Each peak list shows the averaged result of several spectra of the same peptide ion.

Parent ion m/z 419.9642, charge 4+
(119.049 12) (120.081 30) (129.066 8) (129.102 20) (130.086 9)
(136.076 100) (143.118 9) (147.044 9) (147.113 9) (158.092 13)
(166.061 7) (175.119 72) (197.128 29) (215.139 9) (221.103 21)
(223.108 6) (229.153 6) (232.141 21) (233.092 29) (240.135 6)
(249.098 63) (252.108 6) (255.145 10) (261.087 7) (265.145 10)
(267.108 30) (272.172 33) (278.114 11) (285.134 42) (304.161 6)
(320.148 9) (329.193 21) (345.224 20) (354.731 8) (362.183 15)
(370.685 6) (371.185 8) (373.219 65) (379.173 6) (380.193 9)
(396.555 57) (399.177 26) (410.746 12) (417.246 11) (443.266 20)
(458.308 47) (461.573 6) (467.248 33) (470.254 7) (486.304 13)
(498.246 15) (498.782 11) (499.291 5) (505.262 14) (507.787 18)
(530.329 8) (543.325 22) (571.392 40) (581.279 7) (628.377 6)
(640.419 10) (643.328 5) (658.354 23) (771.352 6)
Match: YNPDTRRDELLER
Reliability: very strong, 99%
Formula: C70H113N23O25 | Source protein: Nicotinate-nucleotide pyrophosphorylase [carboxylating] (nadC, P30011) | Taxon: Escherichia coli | Stretches of unproven order: P3-D4, T5-E9
What each peak is: 136.076 [imm Y], 158.092 [y1-NH3], 175.119 [y1], 261.087 [b2-NH3], 278.114 [b2], 304.161 [y2], 396.555 [y9(3+)], 417.246 [y3], 467.248 [y11(3+)], 505.262 [y12(3+)], 530.329 [y4], 643.328 [y10-NH3(2+)]

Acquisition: The sample was sourced from Escherichia coli. Fragmentation: HCD.